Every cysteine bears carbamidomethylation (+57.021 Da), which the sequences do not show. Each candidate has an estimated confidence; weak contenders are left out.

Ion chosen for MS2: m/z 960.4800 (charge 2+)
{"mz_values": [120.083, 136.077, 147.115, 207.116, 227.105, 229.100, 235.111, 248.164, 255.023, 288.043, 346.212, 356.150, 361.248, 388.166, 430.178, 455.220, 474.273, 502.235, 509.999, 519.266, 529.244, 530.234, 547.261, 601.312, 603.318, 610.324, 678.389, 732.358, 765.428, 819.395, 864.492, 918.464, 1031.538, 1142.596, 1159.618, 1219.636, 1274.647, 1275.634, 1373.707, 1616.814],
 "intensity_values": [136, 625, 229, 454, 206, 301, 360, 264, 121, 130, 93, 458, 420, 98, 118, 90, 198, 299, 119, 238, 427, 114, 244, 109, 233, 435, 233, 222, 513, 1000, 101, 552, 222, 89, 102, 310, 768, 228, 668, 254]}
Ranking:
1. [+42.0106]-FGSNVVDQLVSEEQAQK (99%)
Modifications: acetylation on the N-terminus
Chemical formula: C82H130N22O31
Theoretical neutral mass: 1918.9272 Da
Precursor error: +9.5 ppm
Bond coverage: 11 of 16
Stretches of unproven order: F1-V5, A15-Q16
Peak labels:
m/z 147.115: y1
m/z 346.212: y3
m/z 474.273: y4
m/z 603.318: y5
m/z 732.358: y6
m/z 819.395: y7
m/z 918.464: y8
m/z 1031.538: y9
m/z 1159.618: y10
m/z 1274.647: y11
m/z 1373.707: y12
m/z 547.261: b5
m/z 1142.596: y10-NH3
m/z 229.100: b2-H2O
m/z 430.178: b4-H2O
m/z 529.244: b5-H2O
m/z 530.234: b5-NH3
m/z 519.266: a5
m/z 120.083: immonium F

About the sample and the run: The sample was prepared from Homo sapiens. The peptides come from proteins digested with trypsin. Spectra were acquired by HCD fragmentation.